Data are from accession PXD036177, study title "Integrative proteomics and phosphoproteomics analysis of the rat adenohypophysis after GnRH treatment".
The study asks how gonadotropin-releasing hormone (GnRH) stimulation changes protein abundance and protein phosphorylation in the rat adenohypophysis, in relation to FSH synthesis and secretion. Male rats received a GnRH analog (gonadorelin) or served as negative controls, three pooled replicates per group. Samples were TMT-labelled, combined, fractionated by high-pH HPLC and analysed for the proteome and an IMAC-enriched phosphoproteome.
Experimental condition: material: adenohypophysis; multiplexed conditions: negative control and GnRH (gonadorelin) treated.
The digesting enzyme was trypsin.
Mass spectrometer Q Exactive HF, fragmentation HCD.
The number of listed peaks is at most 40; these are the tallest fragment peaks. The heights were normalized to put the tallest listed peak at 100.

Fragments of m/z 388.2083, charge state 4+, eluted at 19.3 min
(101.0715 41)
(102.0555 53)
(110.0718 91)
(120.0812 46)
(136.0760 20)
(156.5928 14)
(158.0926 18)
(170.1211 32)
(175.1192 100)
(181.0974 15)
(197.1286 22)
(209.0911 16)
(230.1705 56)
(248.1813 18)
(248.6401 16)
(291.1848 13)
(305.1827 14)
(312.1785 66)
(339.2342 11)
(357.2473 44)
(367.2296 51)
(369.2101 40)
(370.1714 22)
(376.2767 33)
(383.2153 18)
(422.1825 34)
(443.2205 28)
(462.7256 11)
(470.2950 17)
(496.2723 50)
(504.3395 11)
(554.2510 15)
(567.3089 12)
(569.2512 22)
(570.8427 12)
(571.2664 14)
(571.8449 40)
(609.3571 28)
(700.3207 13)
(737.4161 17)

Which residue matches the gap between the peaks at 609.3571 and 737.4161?
The interval measures 128.0590 and matches glutamine (Q), residue mass 128.0586.

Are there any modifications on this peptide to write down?
Yes. On the peptide: a TMT 6/10/11-plex tag on the N-terminus.

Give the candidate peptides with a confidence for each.
#1 (tmt)-HELQLEQMHR [0.99]

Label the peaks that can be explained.
* 101.07 = Q immonium
* 102.06 = E immonium
* 110.07 = H immonium
* 156.59 = y2^2
* 158.09 = y1-NH3
* 175.12 = y1
* 230.17 = whole tag
* 248.64 = b2^2
* 305.18 = b3^2
* 312.18 = y2
* 339.23 = a1
* 367.23 = b1
* 369.21 = b4^2
* 443.22 = y3
* 462.73 = y7-NH3^2
* 496.27 = b2
* 554.25 = y4-NH3
* 609.36 = b3
* 700.32 = y5
* 737.42 = b4

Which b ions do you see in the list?
b1, b2, b3 and b4.

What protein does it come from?
Serine/threonine-protein kinase 10 (Stk10, E9PTG8), residues 587 to 596; it is shared, with other genes numbering 1.

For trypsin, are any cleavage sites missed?
Zero missed sites.

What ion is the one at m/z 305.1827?
Peak m/z 305.1827 -> b3^2: the first 3 residues (HEL), charge 2+.